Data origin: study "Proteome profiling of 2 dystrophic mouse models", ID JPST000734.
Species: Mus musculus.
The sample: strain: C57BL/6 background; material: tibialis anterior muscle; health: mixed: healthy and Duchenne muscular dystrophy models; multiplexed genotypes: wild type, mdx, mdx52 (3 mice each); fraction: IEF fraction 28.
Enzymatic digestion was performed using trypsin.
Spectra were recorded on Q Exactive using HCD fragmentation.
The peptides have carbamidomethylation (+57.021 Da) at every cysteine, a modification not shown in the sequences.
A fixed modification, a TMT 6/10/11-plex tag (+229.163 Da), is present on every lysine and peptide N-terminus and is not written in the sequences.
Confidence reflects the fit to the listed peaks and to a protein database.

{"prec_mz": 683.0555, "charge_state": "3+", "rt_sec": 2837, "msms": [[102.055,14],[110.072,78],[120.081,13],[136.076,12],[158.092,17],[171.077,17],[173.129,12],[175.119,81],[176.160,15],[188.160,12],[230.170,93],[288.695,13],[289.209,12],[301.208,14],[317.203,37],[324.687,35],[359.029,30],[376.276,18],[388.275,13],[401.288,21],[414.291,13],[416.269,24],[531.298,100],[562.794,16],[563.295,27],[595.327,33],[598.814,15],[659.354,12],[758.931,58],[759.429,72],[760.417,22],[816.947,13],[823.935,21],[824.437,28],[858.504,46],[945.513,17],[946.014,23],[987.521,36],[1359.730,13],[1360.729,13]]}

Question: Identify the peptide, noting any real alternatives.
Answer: SVDGKEDSIQELLR
Assignment confidence: firm, 99%
Other possibilities: none

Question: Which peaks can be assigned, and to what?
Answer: 175.119: y1; 401.288: y3; 858.504: y7; 758.931: y11++; 317.203: b1; 416.269: b2; 531.298: b3; 595.327: b7++; 823.935: b11++; 158.092: y1-NH3; 289.209: a1; 388.275: a2; 659.354: int. DGKE; 102.055: imm. E; 230.170: cleaved tag; 759.429: y11++ 13C; 824.437: b11++ 13C

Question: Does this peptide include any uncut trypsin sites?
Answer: 1, namely after K5.

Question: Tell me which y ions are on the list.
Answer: y1, y3, y7 and y11.

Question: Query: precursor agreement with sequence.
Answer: The calculated m/z equals 683.0527; accordingly, the error equals +4.1 ppm.